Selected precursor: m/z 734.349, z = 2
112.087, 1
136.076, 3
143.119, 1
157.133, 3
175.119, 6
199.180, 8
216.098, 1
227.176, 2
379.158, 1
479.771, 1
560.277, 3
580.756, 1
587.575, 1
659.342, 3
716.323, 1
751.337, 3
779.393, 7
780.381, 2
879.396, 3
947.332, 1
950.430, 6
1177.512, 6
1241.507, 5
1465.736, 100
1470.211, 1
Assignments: y1+ 175.12; y6+ 751.34; y7+ 879.40; y8+ 950.43; y11+ 1241.51; b2+ 227.18; a2+ 199.18; imm R-NH3 112.09
Call: LIGSM[Oxidation]AQSM[Oxidation]NLDR
Conf.: 90%
Mods: oxidation on M5 and oxidation on M9; Elemental formula: C58H102N18O22S2; Monoisotopic mass: 1466.6857 Da; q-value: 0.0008; Organism: Pseudomonas aeruginosa; Precursor neutral mass: 1466.683 Da

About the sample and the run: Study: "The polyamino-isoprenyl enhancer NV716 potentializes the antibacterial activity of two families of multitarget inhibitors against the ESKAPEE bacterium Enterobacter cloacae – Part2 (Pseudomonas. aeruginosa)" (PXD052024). Organism(s): Pseudomonas aeruginosa BWHPSA046. Experimental condition: strain: PAO1; material: total cell lysate; extract: streptavidin enrichment of desthiobiotin-clicked proteins. Protease: trypsin. Spectra from Q Exactive Plus. Where isotope peaks gave a fragment's charge, it was converted to its singly charged m/z.